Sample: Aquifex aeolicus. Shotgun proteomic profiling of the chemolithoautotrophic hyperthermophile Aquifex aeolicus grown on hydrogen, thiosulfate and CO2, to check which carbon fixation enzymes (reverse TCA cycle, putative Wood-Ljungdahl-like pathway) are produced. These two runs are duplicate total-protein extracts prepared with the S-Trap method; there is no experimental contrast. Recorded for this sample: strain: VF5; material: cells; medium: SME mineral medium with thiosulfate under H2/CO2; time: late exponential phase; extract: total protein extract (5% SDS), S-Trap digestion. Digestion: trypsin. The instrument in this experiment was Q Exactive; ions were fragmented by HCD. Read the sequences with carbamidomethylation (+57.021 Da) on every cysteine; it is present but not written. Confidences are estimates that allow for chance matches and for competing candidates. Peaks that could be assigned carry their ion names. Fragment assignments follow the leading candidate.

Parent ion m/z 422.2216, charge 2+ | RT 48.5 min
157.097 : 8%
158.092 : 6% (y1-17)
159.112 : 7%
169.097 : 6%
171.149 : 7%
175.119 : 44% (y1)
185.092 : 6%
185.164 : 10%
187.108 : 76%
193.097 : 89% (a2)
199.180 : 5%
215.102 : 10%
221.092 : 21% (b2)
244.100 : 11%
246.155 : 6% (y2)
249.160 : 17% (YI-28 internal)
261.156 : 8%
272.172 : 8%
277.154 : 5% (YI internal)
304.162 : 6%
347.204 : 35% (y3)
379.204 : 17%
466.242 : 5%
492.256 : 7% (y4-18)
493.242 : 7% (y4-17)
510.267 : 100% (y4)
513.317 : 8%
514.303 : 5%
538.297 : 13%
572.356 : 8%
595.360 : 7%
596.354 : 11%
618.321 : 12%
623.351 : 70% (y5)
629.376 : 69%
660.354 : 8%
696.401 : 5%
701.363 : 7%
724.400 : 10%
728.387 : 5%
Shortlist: {"GYIYTAR": "high"}
Monoisotopic mass: 842.4287 Da
Precursor error: -0.0 ppm
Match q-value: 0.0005
Source protein: C-terminal fumarate hydratase, class I (fumX, O67590)
Residues: 27-33
Organism: Aquifex aeolicus
Cleavage: one end was not made by the enzyme
Residues whose order the peaks leave open: G1-Y2